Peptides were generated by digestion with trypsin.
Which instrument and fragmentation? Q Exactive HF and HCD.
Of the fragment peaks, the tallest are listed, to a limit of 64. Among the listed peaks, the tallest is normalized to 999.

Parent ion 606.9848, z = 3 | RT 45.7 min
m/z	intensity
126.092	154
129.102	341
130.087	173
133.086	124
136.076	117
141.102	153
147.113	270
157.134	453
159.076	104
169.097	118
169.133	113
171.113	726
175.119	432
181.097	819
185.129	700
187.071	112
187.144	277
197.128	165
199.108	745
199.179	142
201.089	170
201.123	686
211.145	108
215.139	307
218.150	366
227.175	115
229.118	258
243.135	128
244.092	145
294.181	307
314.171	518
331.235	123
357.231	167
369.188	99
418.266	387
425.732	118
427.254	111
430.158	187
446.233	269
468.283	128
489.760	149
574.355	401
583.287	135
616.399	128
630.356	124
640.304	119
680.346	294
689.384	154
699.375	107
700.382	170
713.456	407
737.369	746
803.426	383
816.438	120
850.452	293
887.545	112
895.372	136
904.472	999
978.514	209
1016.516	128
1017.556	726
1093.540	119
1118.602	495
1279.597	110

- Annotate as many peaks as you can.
  175.119  y1 +R
446.233  y4 +GVD
583.287  y5 +H
680.346  y6 +P
737.369  y7 +G
369.188  y7++
850.452  y8 +I
425.732  y8++
978.514  y10 +GA
489.760  y10++
1093.540  y11 +D
1279.597  y13 +DA
640.304  y13++
185.129  b2 +LA
314.171  b3 +E
427.254  b4 +L
904.472  y9-NH3
157.134  a2
244.092  ADG internal

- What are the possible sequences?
  LAELLDADGAIGPHGVDR (99%)

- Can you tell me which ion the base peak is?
  You are looking at y9-NH3 at m/z 904.472, which corresponds to the last 9 residues (AIGPHGVDR), charge 1+ after loss of ammonia.